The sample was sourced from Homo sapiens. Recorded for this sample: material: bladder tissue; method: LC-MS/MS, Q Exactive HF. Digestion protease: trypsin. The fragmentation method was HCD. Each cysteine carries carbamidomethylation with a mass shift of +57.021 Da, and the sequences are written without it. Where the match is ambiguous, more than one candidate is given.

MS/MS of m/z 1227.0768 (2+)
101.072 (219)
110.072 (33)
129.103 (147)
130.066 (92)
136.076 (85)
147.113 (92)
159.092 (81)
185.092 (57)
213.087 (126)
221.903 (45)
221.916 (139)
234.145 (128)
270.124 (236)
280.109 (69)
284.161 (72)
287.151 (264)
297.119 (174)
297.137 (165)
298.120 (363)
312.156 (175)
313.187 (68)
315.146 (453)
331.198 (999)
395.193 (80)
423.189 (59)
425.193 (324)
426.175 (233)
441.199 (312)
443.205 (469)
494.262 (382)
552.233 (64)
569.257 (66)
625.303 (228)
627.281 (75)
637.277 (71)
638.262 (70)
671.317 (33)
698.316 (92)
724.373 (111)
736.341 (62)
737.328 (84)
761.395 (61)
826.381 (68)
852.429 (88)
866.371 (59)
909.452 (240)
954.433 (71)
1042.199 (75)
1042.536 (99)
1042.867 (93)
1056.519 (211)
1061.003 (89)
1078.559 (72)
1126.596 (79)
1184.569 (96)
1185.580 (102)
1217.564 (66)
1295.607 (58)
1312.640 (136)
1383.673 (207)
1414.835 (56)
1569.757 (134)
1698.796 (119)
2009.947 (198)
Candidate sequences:
1. QWQPDVEWAQQFGGAVMYPSK selected as M+1	probable
Modified residues: none
Molecular formula: C113H158N28O32S
Monoisotopic mass: 2451.1318 Da
Share of listed intensity explained: 81%
Bonds covered: 16 of 20
Source protein: NADH dehydrogenase [ubiquinone] iron-sulfur protein 2, mitochondrial (NDUFS2, O75306)
Protein positions: 36-56
Species: Homo sapiens
Measured neutral mass: 2452.139 Da (M+1 peak)
Fragment annotation: 147.113 y1, 234.145 y2, 331.198 y3, 494.262 y4, 625.303 y5, 724.373 y6, 852.429 y8, 909.452 y9, 1056.519 y10, 1184.569 y11, 1312.640 y12, 1383.673 y13, 1569.757 y14, 1698.796 y15, 2009.947 y18, 315.146 b2, 443.205 b3, 129.103 y1-18, 313.187 y3-18, 1295.607 y12-17, 1061.003 y19-17(2+), 297.137 b2-18, 298.120 b2-17, 425.193 b3-18, 426.175 b3-17, 637.277 b5-18, 638.262 b5-17, 736.341 b6-18, 737.328 b6-17, 866.371 b7-17, 101.072 a1, 287.151 a2, 1217.564 precursor-18(2+), 185.092 int. PS, 213.087 int. PD, 312.156 int. PDV, 441.199 int. PDVE, 627.281 int. PDVEW, 698.316 int. PDVEWA, 136.076 imm Y, 159.092 imm W, 1185.580 y11+i